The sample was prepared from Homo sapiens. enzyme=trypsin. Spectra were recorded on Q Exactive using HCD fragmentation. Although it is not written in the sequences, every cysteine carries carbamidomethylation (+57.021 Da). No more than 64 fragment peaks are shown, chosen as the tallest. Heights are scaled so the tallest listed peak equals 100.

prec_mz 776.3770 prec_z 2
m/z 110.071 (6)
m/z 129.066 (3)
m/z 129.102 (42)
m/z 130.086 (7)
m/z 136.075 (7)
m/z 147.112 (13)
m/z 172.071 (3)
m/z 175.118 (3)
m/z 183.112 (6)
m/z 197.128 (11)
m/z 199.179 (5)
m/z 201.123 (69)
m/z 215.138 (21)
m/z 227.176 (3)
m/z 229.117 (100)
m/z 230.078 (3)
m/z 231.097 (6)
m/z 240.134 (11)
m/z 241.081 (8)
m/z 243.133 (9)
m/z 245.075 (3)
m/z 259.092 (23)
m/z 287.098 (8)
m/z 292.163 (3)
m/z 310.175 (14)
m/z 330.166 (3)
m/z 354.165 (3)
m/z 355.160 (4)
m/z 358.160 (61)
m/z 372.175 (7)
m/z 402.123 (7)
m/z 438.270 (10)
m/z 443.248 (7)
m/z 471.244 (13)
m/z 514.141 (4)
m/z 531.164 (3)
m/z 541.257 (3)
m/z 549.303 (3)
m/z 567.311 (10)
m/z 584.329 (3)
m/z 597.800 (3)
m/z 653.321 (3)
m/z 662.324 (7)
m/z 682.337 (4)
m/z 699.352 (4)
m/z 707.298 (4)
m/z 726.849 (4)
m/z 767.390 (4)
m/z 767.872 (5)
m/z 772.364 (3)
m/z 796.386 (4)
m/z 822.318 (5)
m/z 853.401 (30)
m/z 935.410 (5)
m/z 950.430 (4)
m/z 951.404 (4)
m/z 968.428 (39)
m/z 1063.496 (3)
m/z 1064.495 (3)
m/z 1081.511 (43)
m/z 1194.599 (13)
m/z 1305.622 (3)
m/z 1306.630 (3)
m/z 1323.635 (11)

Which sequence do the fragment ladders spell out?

The precursor ion (m/z 776.3770, charge 2+) has a neutral mass of 1550.739 Da.

y series, read from the C-terminus, beginning at water plus a proton (19.018):
y1 147.112: +128.094 = K
y2 310.175: +163.063 = Y
y3 438.270: +128.095 = K
y4 567.311: +129.041 = E
y5 682.337: +115.026 = D
y6 796.386: +114.049 = N
y7 853.401: +57.015 = G
y8 968.428: +115.027 = D
y9 1081.511: +113.083 = L/I
y10 1194.599: +113.088 = L/I
y11 1323.635: +129.036 = E
From the last y ion up to MH+: 228.11 = perhaps D + L/I, or E + V, or M + P (order unknown)

Start at 1.007 (a proton) and follow the b series from the N-terminus:
b2 229.117: +228.110 = perhaps D + L/I, or E + V, or M + P (order unknown)
b3 358.160: +129.043 = E
b4 471.244: +113.084 = L/I
b5 584.329: +113.085 = L/I
b6 699.352: +115.023 = D

Sequence with mass gaps: [gap 228.110]ELLDGNDEKYK. Any L could be I.

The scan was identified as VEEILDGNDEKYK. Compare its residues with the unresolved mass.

VE accounts for the 228.110 gap (calc. 228.111).
Peptide mass: 1550.746 Da (calculated).

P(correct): 0.99
Annotation: 147.112 (y(1) +K), 310.175 (y(2) +Y), 438.270 (y(3) +K), 567.311 (y(4) +E), 682.337 (y(5) +D), 796.386 (y(6) +N), 853.401 (y(7) +G), 968.428 (y(8) +D), 1081.511 (y(9) +L), 541.257 (y(9)^2), 1194.599 (y(10) +I), 597.800 (y(10)^2), 1323.635 (y(11) +E), 662.324 (y(11)^2), 726.849 (y(12)^2 +E), 229.117 (b(2) +VE), 358.160 (b(3) +E), 471.244 (b(4) +I), 584.329 (b(5) +L), 699.352 (b(6) +D), 129.102 (y(1)-H2O), 130.086 (y(1)-NH3), 292.163 (y(2)-H2O), 549.303 (y(4)-H2O), 951.404 (y(8)-NH3), 1063.496 (y(9)-H2O), 1064.495 (y(9)-NH3), 1305.622 (y(11)-H2O), 653.321 (y(11)-H2O^2), 201.123 (a(2)), 330.166 (a(3)), 443.248 (a(4)), 767.872 (prec-NH3^2), 172.071 (GN internal), 199.179 (IL-CO internal), 215.138 (EI-CO internal), 227.176 (IL internal), 230.078 (ND internal), 231.097 (EE-CO internal), 241.081 (EE-H2O internal), 243.133 (EI internal), 245.075 (DE internal), 259.092 (EE internal), 287.098 (DGN internal), 354.165 (EEI-H2O internal), 372.175 (EEI internal), 402.123 (DGND internal), 136.075 (imm. Y), 1306.630 (y(11)-H2O 13C)